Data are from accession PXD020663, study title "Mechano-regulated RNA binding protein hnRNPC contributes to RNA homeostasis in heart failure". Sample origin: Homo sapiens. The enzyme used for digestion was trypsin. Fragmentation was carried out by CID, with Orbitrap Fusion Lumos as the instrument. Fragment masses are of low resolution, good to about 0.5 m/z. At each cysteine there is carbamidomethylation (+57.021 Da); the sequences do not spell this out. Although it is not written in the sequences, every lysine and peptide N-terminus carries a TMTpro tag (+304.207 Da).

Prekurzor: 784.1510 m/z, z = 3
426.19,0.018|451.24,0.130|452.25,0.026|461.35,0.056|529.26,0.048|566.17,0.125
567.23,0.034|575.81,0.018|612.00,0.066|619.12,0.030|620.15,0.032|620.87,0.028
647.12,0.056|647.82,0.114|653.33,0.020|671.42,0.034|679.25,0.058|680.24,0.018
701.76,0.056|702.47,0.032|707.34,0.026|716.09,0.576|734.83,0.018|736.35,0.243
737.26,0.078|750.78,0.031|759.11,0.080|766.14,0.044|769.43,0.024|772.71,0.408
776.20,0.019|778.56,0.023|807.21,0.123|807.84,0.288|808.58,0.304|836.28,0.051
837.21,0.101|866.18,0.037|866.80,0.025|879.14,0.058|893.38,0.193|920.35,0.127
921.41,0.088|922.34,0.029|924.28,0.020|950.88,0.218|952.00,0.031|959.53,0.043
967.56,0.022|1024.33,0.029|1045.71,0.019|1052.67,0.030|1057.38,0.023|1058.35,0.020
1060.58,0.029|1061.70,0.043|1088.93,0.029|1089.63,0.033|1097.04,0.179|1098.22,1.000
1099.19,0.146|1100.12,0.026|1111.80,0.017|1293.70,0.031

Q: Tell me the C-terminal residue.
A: Lysine (K)

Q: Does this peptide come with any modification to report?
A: None.

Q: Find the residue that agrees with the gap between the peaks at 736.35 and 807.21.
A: The match is alanine (A): gap 70.86, residue mass 71.04.

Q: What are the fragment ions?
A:
451.24	y1
452.25	y1 M+1
566.17	y2
567.23	y2 M+1
647.82	b7(2+)
679.25	y3
680.24	y3 M+1
716.09	b8(2+)
736.35	y4
737.26	y4 M+1
750.78	y12(2+)
772.71	b9(2+)
807.21	y5
807.84	b10(2+)
893.38	b12(2+) or a3
920.35	y6
950.88	b13(2+)
1057.38	y7
1293.70	b7

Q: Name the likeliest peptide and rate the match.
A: IKAPGFAHLAGLDK
Certainty: high

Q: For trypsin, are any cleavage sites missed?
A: Uncut after K2; total 1.

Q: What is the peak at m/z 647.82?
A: The peak at m/z 647.82 belongs to b7(2+), i.e. the first 7 residues (IKAPGFA), charge 2+.

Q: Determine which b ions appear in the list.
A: b7, b8, b9, b10 and b13.

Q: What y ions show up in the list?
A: y1, y2, y3, y4, y5, y6, y7 and y12.